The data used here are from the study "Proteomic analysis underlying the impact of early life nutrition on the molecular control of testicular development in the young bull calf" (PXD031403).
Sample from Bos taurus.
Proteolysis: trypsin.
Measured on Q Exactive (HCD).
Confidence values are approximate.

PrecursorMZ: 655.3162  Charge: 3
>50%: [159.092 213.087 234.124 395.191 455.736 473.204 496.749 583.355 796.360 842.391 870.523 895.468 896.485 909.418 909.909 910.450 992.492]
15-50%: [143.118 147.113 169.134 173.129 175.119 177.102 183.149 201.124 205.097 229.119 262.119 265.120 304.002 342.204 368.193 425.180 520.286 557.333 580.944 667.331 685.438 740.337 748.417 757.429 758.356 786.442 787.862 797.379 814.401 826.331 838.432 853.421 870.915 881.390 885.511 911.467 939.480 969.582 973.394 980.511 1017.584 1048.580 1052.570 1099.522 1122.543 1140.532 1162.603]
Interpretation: SREPWWPDPDDPLTPR
Estimated probability: 0.90
Mods: none
Formula: C89H126N24O27
Monoisotopic mass: 1962.9224 Da
Matched intensity: 21%
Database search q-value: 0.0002
Source protein: Large ribosomal subunit protein mL64 (GADD45GIP1, A1A4P4)
Taxon: Bos taurus
Order not shown by the fragments: S1-W6, P7-D8, P9-D11, P12-L13, T14-P15
Assignments:
m/z 910.450: y8
m/z 159.092: imm. W
m/z 842.391: b6
m/z 583.355: y5
m/z 796.360: b13++
m/z 455.736: y8++
m/z 175.119: y1
m/z 814.401: a6
m/z 1122.543: y10